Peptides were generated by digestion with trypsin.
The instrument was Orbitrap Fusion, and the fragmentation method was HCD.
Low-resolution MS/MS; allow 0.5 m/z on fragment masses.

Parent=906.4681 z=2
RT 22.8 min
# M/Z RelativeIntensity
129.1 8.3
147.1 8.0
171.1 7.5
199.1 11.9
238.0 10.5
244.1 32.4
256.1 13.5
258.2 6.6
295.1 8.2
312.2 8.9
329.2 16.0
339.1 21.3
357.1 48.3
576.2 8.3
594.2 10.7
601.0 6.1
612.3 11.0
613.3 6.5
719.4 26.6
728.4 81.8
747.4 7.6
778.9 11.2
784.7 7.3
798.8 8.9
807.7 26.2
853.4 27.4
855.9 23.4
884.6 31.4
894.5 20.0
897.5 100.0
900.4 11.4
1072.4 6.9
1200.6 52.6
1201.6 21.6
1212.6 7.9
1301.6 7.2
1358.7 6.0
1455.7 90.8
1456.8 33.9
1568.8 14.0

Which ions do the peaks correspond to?
147.1 y1, 244.1 y2, 853.4 y8, 1200.6 y11, 601.0 y11^2, 1301.6 y12, 1358.7 y13, 1455.7 y14, 728.4 y14^2, 778.9 y15^2, 807.7 y16^2, 855.9 y17^2, 199.1 b2, 256.1 b3, 357.1 b4, 612.3 b7, 1212.6 b12, 1568.8 b16, 784.7 b16^2, 129.1 y1-H2O, 719.4 y14-H2O^2, 238.0 b3-H2O, 339.1 b4-H2O, 594.2 b7-H2O, 171.1 a2, 329.2 a4, 798.8 y16-H2O^2 or y16-NH3^2, 897.5 precursor-H2O^2, 1201.6 y11+i, 1456.8 y14+i

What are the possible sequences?
TPGTPGTPSYPRTPGTPK, probability 99%

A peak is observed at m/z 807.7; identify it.
Ion y16^2 is the peak at m/z 807.7: the last 16 residues (GTPGTPSYPRTPGTPK), charge 2+.

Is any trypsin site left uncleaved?
It contains 1, located after R12.

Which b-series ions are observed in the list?
b2, b3, b4, b7, b12 and b16.

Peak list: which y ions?
y1, y2, y8, y11, y12, y13, y14, y15, y16 and y17.